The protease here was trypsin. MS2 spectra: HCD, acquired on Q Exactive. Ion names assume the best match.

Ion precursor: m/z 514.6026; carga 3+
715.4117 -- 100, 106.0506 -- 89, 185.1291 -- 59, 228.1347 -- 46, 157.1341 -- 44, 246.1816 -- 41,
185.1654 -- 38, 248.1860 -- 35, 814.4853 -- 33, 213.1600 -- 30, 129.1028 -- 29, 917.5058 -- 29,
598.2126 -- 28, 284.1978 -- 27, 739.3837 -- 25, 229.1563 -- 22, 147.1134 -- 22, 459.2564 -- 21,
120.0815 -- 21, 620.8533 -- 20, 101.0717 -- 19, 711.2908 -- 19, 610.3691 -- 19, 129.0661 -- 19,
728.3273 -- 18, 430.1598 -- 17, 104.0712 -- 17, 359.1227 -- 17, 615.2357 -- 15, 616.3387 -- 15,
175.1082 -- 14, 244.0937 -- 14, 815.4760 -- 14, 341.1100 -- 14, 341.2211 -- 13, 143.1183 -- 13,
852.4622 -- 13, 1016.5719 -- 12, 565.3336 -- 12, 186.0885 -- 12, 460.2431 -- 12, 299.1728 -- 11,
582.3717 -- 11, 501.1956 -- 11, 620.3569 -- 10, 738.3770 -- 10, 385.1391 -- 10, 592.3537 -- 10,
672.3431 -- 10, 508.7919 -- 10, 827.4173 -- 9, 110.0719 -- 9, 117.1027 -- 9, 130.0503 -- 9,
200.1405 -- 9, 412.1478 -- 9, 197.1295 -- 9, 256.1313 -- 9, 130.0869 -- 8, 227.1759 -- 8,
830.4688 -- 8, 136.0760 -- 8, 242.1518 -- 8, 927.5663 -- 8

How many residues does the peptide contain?
16 residues in total.

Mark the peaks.
y_1: 106.05
y_5: 460.24
y_6: 616.34
y_7: 715.41
y_8: 814.49
y_9: 927.57
y_12^2+: 592.35
b_2: 129.07
b_3: 244.09
b_4: 359.12
b_5: 430.16
b_6: 501.20
b_7: 615.24
b_8: 728.33
b_4-H2O: 341.11
b_5-H2O: 412.15
b_7-NH3: 598.21
b_8-NH3: 711.29
a_2: 101.07
int PGT: 256.13
int ANL: 299.17

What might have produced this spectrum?
AGDDAANLVVRPGTVS
Est. probability: 99%

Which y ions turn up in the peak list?
y1, y5, y6, y7, y8, y9 and y12.

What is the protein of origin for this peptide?
Molybdopterin biosynthesis protein CNX1 (Mp_6g16140, A0AAF6BSL3), residues 90 to 105.

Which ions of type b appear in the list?
b2, b3, b4, b5, b6, b7 and b8.

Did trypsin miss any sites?
The peptide contains none.